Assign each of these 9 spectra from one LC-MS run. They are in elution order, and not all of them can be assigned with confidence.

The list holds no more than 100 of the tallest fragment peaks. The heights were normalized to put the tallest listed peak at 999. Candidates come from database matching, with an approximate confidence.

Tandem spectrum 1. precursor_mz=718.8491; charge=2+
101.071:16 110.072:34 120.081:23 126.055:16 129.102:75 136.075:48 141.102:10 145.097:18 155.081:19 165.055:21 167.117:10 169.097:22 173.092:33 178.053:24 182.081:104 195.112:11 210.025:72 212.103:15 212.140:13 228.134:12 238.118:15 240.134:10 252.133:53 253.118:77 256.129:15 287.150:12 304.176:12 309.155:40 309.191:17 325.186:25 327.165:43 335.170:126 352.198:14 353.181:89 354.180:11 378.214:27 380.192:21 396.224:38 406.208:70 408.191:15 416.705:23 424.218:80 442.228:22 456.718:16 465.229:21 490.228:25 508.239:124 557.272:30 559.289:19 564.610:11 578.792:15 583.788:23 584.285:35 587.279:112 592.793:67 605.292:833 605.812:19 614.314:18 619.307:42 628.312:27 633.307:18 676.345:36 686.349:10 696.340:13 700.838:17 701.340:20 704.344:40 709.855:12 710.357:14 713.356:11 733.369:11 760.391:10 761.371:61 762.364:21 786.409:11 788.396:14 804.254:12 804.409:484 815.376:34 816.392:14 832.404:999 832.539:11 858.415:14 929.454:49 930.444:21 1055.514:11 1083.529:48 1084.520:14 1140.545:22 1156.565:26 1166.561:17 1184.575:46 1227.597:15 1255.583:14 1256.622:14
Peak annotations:
| m/z | ion |
|---|---|
| 832.404 | b8 |
| 605.292 | y6 |
| 804.409 | a8 |
| 508.239 | y5 |
| 587.279 | y6-18 |
| 182.081 | y1 |
| 353.181 | PPGT internal |
| 424.218 | PPGTA internal |
| 253.118 | y2 |
| 592.793 | b12^2 |
| 761.371 | b7 |
| 252.133 | PPG internal |
| 929.454 | b9 |
| 1083.529 | b11 |
| 136.075 | immonium Y |
| 1184.575 | b12 |
| 327.165 | PGTA internal |
| 619.307 | b13-18^2 |
| 704.344 | b6 |
| 584.285 | b12-17^2 |
| 815.376 | b8-17 |
| 173.092 | TA internal |
| 628.312 | b13^2 |
| 490.228 | y5-18 |
| 416.705 | b8^2 |
| 120.081 | immonium F |
| 583.788 | b12-18^2 |
| 169.097 | AP internal |
| 465.229 | b9^2 |
| 155.081 | PG internal |
| 633.307 | b5 |
| 145.097 | TA-28 internal |
| 1166.561 | b12-18 |
| 456.718 | b9-17^2 |
| 408.191 | b8-17^2 |
| 256.129 | PGT internal |
| 238.118 | PGT-18 internal |
| 287.150 | b2-17 |
| 304.176 | b2 |
| 733.369 | a7 |
| 195.112 | PP internal |
| 167.117 | PP-28 internal |
| 141.102 | AP-28 internal |
Likeliest peptide: FRNTNAGAPPGTAY - 0.99

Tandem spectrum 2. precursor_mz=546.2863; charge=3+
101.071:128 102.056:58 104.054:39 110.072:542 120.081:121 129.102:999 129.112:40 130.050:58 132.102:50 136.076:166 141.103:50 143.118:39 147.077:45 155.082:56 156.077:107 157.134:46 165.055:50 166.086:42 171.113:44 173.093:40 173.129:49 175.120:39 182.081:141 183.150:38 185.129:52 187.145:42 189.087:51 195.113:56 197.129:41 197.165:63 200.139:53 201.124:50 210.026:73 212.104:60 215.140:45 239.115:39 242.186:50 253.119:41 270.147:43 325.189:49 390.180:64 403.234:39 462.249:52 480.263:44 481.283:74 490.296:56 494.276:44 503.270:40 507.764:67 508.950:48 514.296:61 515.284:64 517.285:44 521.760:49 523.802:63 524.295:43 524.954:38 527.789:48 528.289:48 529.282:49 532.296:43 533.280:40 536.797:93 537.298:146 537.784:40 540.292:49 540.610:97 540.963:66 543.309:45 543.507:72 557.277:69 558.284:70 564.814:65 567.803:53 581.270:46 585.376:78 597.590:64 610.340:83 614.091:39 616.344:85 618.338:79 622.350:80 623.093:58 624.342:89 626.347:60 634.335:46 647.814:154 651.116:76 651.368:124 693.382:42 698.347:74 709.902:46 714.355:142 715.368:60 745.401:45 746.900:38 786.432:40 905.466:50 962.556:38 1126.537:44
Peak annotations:
| m/z | ion |
|---|---|
| 110.072 | immonium H |
| 136.076 | immonium Y |
| 647.814 | y12^2 |
| 714.355 | y6 |
| 182.081 | y1 |
| 540.610 | precursor-17^3 |
| 624.342 | b12^2 |
| 698.347 | y13^2 |
| 390.180 | y3 |
| 567.803 | b11^2 |
| 462.249 | b9^2 |
| 242.186 | b2 |
| 905.466 | b9-18 |
| 540.292 | precursor-18^3 |
| 325.189 | PNL internal |
| 581.270 | PASSTH internal |
| 1126.537 | y10 |
| 270.147 | TPA internal |
| 253.119 | y2 |
| 503.270 | y4 |
| 786.432 | b8 |
Likeliest peptide: KLTPASSTHPNLHAY - 0.99

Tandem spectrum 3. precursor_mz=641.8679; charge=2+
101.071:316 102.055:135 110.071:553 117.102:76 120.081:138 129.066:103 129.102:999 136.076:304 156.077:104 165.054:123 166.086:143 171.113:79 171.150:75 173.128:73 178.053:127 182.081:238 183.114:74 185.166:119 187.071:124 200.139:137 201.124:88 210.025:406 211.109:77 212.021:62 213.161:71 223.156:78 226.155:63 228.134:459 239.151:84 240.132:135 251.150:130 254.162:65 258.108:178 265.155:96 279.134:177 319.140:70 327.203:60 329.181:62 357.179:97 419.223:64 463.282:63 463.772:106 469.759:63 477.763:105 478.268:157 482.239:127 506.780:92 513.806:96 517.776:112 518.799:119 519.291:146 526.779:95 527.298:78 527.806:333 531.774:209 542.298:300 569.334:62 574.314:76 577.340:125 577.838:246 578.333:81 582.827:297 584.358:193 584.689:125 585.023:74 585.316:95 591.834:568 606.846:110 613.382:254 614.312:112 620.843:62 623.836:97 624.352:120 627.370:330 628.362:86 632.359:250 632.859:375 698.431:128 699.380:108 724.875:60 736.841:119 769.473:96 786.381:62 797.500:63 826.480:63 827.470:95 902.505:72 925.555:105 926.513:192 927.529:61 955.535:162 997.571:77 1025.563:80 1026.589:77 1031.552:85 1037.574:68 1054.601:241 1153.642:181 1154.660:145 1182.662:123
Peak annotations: -
Likeliest peptide: not identified

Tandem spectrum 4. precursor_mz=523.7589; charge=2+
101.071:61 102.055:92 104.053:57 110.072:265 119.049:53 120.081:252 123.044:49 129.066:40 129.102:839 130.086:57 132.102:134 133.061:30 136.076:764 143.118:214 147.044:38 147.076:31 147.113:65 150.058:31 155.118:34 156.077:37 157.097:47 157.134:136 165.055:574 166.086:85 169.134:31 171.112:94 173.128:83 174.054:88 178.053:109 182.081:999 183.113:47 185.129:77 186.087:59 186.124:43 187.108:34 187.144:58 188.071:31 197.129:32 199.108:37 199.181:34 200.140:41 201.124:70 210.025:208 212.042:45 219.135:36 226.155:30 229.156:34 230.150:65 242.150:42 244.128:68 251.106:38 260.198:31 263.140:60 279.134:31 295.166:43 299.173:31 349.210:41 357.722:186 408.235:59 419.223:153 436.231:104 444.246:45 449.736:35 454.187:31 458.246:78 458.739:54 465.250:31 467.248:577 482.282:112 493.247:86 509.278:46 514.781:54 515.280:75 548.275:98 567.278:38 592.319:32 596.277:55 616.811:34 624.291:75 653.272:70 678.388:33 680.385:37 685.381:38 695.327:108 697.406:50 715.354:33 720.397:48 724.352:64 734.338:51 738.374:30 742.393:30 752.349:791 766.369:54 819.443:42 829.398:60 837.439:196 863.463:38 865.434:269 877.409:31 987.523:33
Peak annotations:
| m/z | ion |
|---|---|
| 182.081 | y1 |
| 129.102 | a2 |
| 752.349 | b9 |
| 136.076 | immonium Y |
| 865.434 | b10 |
| 110.072 | immonium H |
| 143.118 | GI-28 internal |
| 837.439 | a10 |
| 695.327 | b8 |
| 436.231 | b5 |
| 171.112 | GI internal |
| 493.247 | b6 |
| 624.291 | b7 |
| 724.352 | a9 |
| 101.071 | GA-28 internal |
| 408.235 | a5 |
| 104.053 | immonium M |
| 734.338 | b9-18 |
| 157.097 | b2 |
| 295.166 | y2 |
| 242.150 | AGI internal |
| 200.140 | a3 |
| 129.066 | GA internal |
| 299.173 | b4 |
Likeliest peptide: VGAAHGMAGIY - 0.99

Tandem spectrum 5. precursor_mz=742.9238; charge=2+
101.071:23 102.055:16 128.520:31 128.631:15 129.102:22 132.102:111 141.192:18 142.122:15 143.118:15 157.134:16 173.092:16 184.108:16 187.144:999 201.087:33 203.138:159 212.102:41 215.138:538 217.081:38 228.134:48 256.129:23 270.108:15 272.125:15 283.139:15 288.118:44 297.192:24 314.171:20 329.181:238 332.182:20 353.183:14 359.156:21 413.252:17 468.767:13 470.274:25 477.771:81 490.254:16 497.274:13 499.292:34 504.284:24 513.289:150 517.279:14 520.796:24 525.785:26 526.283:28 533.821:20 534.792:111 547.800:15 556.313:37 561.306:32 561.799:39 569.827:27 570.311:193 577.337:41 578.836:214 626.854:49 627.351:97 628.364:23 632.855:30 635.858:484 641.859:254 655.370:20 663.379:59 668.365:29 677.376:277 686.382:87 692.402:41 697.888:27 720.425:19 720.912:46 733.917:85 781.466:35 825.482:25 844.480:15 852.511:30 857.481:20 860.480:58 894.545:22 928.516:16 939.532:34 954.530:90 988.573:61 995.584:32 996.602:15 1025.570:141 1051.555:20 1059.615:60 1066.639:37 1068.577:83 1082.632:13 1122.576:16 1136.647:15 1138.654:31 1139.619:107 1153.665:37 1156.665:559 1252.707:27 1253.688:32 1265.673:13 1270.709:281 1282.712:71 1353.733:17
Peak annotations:
| m/z | ion |
|---|---|
| 187.144 | a2 |
| 1156.665 | y11 |
| 215.138 | b2 |
| 635.858 | y12^2 |
| 1270.709 | y12 |
| 677.376 | b13^2 |
| 641.859 | b12^2 |
| 329.181 | b3 |
| 578.836 | y11^2 |
| 203.138 | y2 |
| 132.102 | y1 |
| 627.351 | y12-17^2 |
| 733.917 | precursor-18^2 |
| 1282.712 | b12 |
| 988.573 | y9 |
| 1059.615 | y10 |
| 860.480 | y8 |
| 626.854 | y12-18^2 |
| 228.134 | IN internal |
| 288.118 | ASE internal |
| 577.337 | b11^2 |
| 692.402 | y13^2 |
| 212.102 | NP internal |
| 217.081 | SE internal |
| 1066.639 | b10 |
| 1153.665 | b11 |
| 781.466 | b7 |
| 201.087 | EA internal |
| 1253.688 | y12-17 |
| 1138.654 | y11-18 |
| 632.855 | b12-18^2 |
| 668.365 | b13-18^2 |
| 1252.707 | y12-18 |
| 569.827 | y11-18^2 |
| 297.192 | PAK internal |
| 894.545 | b8 |
| 359.156 | ASEA internal |
| 533.821 | b10^2 |
| 332.182 | y3 |
| 314.171 | y3-18 |
| 1353.733 | b13 |
| 173.092 | TA internal |
| 102.055 | immonium E |
| 490.254 | y5 |
| 184.108 | NP-28 internal |
| 283.139 | NPA internal |
| 1136.647 | b11-17 |
| 270.108 | ASE-18 internal |
| 497.274 | b5 |
| 1265.673 | b12-17 |
Likeliest peptide: TINPAKRITASEAL - 0.99

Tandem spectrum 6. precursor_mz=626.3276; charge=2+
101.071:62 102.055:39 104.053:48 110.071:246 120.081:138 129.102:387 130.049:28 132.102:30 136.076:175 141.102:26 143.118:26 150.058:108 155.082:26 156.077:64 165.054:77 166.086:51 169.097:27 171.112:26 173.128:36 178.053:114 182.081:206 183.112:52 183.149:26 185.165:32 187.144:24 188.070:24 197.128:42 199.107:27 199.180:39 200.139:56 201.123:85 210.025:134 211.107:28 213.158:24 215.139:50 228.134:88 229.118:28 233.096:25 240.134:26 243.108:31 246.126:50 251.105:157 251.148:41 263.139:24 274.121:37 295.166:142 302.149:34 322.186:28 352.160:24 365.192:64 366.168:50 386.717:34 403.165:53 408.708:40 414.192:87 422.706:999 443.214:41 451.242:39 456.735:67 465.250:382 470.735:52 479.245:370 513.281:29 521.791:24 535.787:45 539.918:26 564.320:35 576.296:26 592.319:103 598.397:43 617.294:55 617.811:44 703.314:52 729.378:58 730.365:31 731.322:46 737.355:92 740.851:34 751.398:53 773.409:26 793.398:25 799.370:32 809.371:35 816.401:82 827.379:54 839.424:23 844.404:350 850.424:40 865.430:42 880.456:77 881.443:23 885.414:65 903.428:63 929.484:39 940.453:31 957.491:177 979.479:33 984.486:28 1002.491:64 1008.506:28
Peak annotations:
| m/z | ion |
|---|---|
| 422.706 | b7^2 |
| 844.404 | b7 |
| 110.071 | immonium H |
| 182.081 | y1 |
| 957.491 | b8 |
| 136.076 | immonium Y |
| 295.166 | y2 |
| 592.319 | b5 |
| 228.134 | b2 |
| 414.192 | b7-17^2 |
| 201.123 | DI-28 internal |
| 365.192 | b6^2 |
| 729.378 | b6 |
| 200.139 | a2 |
| 827.379 | b7-17 |
| 470.735 | b8-17^2 |
| 535.787 | b9^2 |
| 617.811 | precursor-17^2 |
| 251.148 | HI internal |
| 564.320 | a5 |
| 211.107 | b2-17 |
| 229.118 | DI internal |
Likeliest peptide: LNNHIHDILY - 0.98

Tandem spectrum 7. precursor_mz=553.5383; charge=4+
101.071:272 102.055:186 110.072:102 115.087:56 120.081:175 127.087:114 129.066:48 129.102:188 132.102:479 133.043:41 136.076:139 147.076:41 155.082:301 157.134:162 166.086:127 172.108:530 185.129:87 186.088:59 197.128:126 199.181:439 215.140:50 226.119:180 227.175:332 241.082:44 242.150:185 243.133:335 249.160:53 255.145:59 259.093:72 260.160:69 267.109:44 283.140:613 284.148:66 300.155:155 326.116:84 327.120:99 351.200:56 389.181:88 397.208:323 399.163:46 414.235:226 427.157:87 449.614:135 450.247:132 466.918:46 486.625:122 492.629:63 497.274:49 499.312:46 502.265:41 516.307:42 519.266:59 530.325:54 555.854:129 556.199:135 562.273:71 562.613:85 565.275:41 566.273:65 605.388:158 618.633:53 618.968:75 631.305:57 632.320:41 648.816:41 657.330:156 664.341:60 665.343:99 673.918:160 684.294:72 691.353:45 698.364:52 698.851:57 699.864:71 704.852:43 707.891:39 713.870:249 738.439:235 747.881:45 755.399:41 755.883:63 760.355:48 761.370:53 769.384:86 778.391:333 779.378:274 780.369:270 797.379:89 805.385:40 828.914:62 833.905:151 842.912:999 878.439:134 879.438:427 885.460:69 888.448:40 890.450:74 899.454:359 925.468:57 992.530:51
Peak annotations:
| m/z | ion |
|---|---|
| 842.912 | b14^2 |
| 283.140 | PGQ internal |
| 132.102 | y1 |
| 899.454 | b15^2 |
| 243.133 | y2-17 |
| 778.391 | b13^2 |
| 397.208 | y4-17 |
| 101.071 | immonium Q |
| 713.870 | b12^2 |
| 414.235 | y4 |
| 102.055 | immonium E |
| 242.150 | y2-18 |
| 657.330 | b11^2 |
| 300.155 | y3-17 |
| 833.905 | b14-18^2 |
| 136.076 | immonium Y |
| 556.199 | b5 |
| 110.072 | immonium H |
| 797.379 | b7 |
| 389.181 | PQY internal |
| 427.157 | b4 |
| 769.384 | b13-18^2 |
| 562.613 | b14^3 13C |
| 890.450 | b15-18^2 |
| 684.294 | b6 |
| 562.273 | b14^3 |
| 260.160 | y2 |
| 519.266 | b13^3 |
| 925.468 | b8 |
| 631.305 | PQYLE internal |
| 760.355 | PQYLEE internal |
| 399.163 | a4 |
| 632.320 | b16^3 |
| 147.076 | a2 |
| 502.265 | PQYL internal |
| 648.816 | b11-17^2 |
Likeliest peptide: SSDHEKLKPQYLEELPGQL - 0.99

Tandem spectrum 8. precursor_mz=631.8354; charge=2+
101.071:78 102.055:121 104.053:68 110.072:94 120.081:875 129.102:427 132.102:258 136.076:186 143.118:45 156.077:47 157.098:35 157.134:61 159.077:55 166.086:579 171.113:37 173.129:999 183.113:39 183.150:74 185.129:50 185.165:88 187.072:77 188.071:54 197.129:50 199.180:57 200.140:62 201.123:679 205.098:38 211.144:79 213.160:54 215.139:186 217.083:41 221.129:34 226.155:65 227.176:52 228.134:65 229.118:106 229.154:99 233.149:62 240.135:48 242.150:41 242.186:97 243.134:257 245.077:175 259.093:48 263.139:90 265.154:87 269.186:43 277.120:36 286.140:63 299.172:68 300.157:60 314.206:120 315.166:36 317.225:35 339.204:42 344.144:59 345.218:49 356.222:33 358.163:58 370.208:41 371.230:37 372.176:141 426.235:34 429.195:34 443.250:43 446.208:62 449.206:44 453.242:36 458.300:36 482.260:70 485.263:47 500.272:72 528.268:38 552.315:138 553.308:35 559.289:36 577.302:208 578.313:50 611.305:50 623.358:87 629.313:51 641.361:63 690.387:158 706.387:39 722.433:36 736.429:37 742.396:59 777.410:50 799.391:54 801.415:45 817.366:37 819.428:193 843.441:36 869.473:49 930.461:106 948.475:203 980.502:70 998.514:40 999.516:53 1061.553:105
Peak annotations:
| m/z | ion |
|---|---|
| 120.081 | immonium F |
| 166.086 | y1 |
| 552.315 | b6-18 |
| 102.055 | immonium E |
| 265.154 | y2 |
| 101.071 | immonium Q |
| 980.502 | b10-18 |
| 299.172 | b3 |
| 641.361 | b7 |
| 300.157 | ALD internal |
| 344.144 | DEV internal |
| 358.163 | LDE internal |
| 869.473 | b9 |
| 143.118 | a2 |
| 370.208 | b4 |
| 998.514 | b10 |
| 171.113 | b2 |
| 736.429 | b8-18 |
| 453.242 | b5-18 |
| 429.195 | ALDE internal |
Likeliest peptide: LGQATVALDEVF - 0.99

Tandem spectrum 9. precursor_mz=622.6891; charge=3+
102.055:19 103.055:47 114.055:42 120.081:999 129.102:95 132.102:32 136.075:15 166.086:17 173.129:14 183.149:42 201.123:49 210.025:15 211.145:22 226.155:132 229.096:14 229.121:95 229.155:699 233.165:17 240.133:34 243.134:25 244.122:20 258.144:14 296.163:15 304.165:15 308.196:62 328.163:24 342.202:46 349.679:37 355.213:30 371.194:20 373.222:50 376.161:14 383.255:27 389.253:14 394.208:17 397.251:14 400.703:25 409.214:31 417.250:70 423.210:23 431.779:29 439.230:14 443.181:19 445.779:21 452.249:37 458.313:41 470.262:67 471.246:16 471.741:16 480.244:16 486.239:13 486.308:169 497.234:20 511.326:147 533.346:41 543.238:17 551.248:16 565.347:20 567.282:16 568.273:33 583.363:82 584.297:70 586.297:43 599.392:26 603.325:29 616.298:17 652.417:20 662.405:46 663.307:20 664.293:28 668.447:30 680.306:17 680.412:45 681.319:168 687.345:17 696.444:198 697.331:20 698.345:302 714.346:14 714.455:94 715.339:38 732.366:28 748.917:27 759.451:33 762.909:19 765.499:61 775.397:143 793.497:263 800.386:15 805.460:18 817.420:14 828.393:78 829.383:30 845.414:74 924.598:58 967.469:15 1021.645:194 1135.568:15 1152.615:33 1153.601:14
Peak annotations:
| m/z | ion |
|---|---|
| 120.081 | immonium F |
| 229.155 | y2 |
| 698.345 | b6 |
| 696.444 | PLPKFI internal |
| 1021.645 | y9 |
| 486.308 | LPKF internal |
| 681.319 | b6-17 |
| 511.326 | y9^2 |
| 226.155 | PK internal |
| 714.455 | y6 |
| 583.363 | PLPKF internal |
| 828.393 | b7-17 |
| 845.414 | b7 |
| 584.297 | b5 |
| 470.262 | b4 |
| 308.196 | PPL internal |
| 924.598 | y8 |
| 373.222 | PKF internal |
| 680.412 | PPLPKF internal |
| 114.055 | b1 |
| 533.346 | PPLPK internal |
| 452.249 | b4-18 |
| 349.679 | b6^2 |
| 240.133 | EK-18 internal |
| 1152.615 | b10 |
| 132.102 | y1 |
| 328.163 | VNN internal |
| 423.210 | b7^2 |
| 211.145 | y2-18 |
| 371.194 | b3 |
| 762.909 | b13^2 |
| 102.055 | immonium E |
| 567.282 | b5-17 |
| 471.741 | b8^2 |
| 1135.568 | b10-17 |
| 258.144 | EK internal |
| 389.253 | KFI internal |
| 376.161 | NNF internal |
| 817.420 | a7 |
Likeliest peptide: [Acetyl]-AEKVNNFPPLPKFIPL - 0.99

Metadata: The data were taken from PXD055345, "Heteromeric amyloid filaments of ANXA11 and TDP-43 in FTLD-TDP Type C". The sample originates from Homo sapiens. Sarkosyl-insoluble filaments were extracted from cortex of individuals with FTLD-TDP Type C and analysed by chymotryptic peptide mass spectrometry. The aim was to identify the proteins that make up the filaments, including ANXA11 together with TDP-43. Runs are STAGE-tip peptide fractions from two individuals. Recorded for this sample: material: prefrontal cortex, sarkosyl-insoluble filament extract; clinical group: FTLD-TDP type C; extract: sarkosyl-insoluble, chymotrypsin digest; fraction: 3. Cleavage enzyme: chymotrypsin. Fragment spectra were generated by HCD and measured on Q Exactive Plus.